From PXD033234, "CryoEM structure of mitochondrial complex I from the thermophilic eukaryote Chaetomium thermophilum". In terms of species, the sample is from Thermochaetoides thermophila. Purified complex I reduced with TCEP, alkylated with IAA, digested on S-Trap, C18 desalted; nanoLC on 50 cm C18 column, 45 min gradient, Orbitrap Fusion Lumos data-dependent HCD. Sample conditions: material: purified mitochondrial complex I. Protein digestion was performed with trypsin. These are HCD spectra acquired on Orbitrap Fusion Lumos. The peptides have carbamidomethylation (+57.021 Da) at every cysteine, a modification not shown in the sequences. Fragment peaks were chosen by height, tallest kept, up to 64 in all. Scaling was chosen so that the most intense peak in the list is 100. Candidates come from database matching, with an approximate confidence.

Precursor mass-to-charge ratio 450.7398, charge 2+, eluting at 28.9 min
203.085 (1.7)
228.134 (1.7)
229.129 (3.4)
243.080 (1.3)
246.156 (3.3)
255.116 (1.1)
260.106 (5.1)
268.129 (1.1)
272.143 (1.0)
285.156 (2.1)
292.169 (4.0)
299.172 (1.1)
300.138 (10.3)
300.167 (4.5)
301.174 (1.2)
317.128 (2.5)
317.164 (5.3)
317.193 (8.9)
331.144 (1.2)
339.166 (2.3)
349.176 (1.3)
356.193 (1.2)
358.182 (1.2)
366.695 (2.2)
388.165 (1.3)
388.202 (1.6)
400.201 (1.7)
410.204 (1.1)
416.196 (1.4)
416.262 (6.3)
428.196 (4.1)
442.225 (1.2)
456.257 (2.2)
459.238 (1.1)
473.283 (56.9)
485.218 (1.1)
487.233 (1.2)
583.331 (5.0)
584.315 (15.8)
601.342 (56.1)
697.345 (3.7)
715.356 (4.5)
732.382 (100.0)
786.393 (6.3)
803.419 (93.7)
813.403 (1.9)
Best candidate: PAMQGVAAR
P(correct): 99%
Modifications: none
Mass error: +0.4 ppm
From protein: NADH-ubiquinone oxidoreductase-like protein (CTHT_0011100, G0S0S8)
Protein's organism: Chaetomium thermophilum
Fragment annotation:
  203.085 int(AM)
  228.134 int(GVA)
  229.129 y2-NH3
  246.156 y2
  260.106 int(MQ)
  272.143 a3
  285.156 int(QGV)
  299.172 int(GVAA)
  300.138 b3
  300.167 y3-NH3
  301.174 y6²⁺
  317.128 int(MQG)
  317.193 y3
  331.144 int(AMQ)
  356.193 int(QGVA)
  358.182 y7-NH3²⁺
  366.695 y7²⁺
  388.165 int(AMQG)
  400.201 a4
  416.196 int(MQGV)
  416.262 y4
  428.196 b4
  442.225 prec-NH3²⁺
  456.257 y5-NH3
  473.283 y5
  485.218 b5
  584.315 y6-NH3
  601.342 y6
  715.356 y7-NH3
  732.382 y7
  786.393 y8-NH3
  803.419 y8